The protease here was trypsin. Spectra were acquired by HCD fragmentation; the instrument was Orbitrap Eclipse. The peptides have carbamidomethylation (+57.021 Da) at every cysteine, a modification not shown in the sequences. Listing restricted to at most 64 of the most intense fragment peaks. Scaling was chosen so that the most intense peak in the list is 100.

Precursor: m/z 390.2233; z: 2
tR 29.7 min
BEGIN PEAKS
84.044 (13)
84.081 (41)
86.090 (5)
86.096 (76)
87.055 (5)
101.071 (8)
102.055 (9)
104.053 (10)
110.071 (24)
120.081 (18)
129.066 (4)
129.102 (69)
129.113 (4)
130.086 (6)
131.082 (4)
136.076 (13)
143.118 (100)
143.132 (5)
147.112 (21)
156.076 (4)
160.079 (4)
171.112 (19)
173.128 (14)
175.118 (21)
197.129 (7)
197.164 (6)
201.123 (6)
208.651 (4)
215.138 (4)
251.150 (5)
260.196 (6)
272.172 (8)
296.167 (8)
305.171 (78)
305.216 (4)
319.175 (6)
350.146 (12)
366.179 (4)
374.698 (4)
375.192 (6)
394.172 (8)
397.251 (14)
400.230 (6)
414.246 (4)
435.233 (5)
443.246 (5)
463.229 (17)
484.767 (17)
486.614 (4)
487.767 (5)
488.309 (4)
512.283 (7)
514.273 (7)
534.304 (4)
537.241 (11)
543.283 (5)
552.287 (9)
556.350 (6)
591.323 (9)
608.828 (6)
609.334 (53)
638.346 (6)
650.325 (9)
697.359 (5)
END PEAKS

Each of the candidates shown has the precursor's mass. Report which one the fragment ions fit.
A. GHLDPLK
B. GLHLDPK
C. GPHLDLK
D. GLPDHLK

Answer D: GLPDHLK. Matched b and y ion counts: 2 for A, 4 for B, 3 for C and 7 for D.

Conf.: 0.98
Peak annotations:
ion	m/z
a2	143.118
y5²⁺	305.171
imm L/I	86.096
y1-H2O	129.102
y5	609.334
imm K-NH3	84.081
imm H	110.071
y1	147.112
b2	171.112
int. LPDH	463.229
y3	397.251
int. PDH	350.146
y5-H2O	591.323
y5-H2O²⁺	296.167
y4	512.283
y1-NH3	130.086
y2	260.196
int. HL	251.150
int. DHL	366.179